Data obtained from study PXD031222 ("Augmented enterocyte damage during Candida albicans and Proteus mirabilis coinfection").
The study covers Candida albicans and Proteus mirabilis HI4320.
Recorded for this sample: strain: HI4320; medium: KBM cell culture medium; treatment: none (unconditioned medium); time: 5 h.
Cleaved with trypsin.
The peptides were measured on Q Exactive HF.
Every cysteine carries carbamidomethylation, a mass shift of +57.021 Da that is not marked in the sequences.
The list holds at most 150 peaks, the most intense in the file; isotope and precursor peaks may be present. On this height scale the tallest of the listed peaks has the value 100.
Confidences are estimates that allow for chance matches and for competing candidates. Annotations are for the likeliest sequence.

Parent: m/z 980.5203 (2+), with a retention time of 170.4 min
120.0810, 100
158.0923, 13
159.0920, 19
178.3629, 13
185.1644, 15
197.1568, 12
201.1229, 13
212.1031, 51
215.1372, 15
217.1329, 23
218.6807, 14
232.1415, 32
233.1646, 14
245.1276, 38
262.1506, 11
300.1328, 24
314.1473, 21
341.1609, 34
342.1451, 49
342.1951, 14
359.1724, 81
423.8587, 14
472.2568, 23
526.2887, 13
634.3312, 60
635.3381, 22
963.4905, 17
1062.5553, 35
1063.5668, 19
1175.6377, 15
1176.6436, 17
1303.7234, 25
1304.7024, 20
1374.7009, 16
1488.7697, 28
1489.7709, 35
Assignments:
  262.1506 y(2)
  634.3312 y(5)
  963.4905 y(8)
  1062.5553 y(9)
  1175.6377 y(10)
  1303.7234 y(12)
  1488.7697 y(14)
  212.1031 b(2)
  359.1724 b(3)
  472.2568 b(4)
  158.0923 y(1)-17
  245.1276 y(2)-17
  341.1609 b(3)-18
  342.1451 b(3)-17
  215.1372 internal IT
  314.1473 internal NAGA
  120.0810 imm(F)
  635.3381 y(5) M+1
  1063.5668 y(9) M+1
  1176.6436 y(10) M+1
  1489.7709 y(14) M+1
Proposed peptide: NPFINAGAIVITDMLQSR (0.99)
Modified residues: none
Chemical formula: C86H142N24O26S
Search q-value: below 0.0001
Protein match: Glutaminase (glsA, B4EUR1)
Position in protein: 113-130
Taxon: Proteus mirabilis
Neutral mass: 1959.026 Da
Order not shown by the fragments: N1-P2, N5-A6, G7-A8, I11-D13, M14-Q16, S17-R18